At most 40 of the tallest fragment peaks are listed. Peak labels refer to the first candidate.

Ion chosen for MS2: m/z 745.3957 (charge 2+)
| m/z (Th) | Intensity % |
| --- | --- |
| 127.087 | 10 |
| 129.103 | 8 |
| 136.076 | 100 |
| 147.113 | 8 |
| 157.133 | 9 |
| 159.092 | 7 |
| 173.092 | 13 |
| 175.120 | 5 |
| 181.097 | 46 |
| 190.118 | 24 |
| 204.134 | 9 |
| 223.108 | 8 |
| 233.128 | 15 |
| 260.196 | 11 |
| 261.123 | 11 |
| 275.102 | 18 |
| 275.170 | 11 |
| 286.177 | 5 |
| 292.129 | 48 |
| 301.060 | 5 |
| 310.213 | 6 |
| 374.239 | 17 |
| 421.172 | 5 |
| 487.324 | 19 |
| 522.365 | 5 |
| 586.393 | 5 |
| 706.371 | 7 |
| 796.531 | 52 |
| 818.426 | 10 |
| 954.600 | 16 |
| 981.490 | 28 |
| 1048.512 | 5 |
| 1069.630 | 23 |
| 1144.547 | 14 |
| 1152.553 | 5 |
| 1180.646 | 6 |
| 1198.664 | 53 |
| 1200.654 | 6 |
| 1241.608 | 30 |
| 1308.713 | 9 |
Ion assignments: 129.103 is y(1)-H2O | 136.076 is Imm-Y | 147.113 is y(1) | 204.134 is y(2) | 275.102 is b(2)-NH3 | 275.170 is y(3) | 292.129 is b(2) | 310.213 is int. PLV | 374.239 is y(4) | 421.172 is b(3) | 487.324 is y(5) | 522.365 is int. PLVIV | 586.393 is y(6) | 796.531 is y(8) | 954.600 is y(10) | 1069.630 is y(11) | 1180.646 is y(12)-H2O | 1198.664 is y(12) | 1308.713 is y(13)-H2O
Possible peptides:
1. YQEDGTPLVIVAGK | 0.99
Modified residues: none
Intensity explained: 60%
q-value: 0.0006
Protein match: Aconitate hydratase A (acnA, Q9I3F5)
Observed mass: 1488.777 Da
Stretches of unproven order: Y1-Q2, G5-T6, P7-L8

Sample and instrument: The sample under study is from Pseudomonas aeruginosa BWHPSA046. The enzyme used for digestion was trypsin. What were the spectra measured on? Q Exactive Plus. Charge deconvolution was applied to those fragments whose charge was readable.